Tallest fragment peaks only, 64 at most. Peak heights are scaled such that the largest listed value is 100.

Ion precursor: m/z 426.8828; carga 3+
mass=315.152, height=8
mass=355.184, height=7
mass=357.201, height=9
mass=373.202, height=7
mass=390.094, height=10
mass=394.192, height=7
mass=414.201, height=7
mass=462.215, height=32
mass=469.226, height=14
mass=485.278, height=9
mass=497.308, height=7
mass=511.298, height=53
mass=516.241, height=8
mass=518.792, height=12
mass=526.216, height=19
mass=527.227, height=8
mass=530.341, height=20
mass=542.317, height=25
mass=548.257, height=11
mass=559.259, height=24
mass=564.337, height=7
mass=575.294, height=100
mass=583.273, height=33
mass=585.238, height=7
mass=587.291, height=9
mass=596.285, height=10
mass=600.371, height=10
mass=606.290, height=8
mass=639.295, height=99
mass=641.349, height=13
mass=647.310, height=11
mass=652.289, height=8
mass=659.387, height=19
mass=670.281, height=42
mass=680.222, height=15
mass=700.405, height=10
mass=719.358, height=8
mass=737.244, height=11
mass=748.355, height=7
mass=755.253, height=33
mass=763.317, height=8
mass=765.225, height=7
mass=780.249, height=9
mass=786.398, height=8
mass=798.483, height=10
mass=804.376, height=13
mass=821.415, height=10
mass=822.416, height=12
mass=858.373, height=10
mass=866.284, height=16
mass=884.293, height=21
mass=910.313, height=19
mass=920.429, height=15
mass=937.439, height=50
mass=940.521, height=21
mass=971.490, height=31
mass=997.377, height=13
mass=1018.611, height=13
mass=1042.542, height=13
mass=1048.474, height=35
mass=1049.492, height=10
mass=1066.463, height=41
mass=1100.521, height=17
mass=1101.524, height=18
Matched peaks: y4 at 530.34; y5 +E at 659.39; y6 +M(+31.99) at 822.42; y7 +D at 937.44; y7++ at 469.23; y8 +E at 1066.46; y9++ +V at 583.27; y7-NH3 at 920.43; y8-H2O at 1048.47
Proposed peptides:
  LVEDM(+31.99)ENKIR	good, 90%
PTMs: dioxidation on M5 | Mass error: -1.5 ppm | Protein: F-actin-capping protein subunit beta (CAPZB, P47756) | Position in protein: 216-225 | Order taken from the database: N7-R10

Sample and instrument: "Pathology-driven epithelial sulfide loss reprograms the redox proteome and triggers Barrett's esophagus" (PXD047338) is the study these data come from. Taxonomy: Homo sapiens. Digestion: trypsin. MS/MS acquired on timsTOF Pro 2.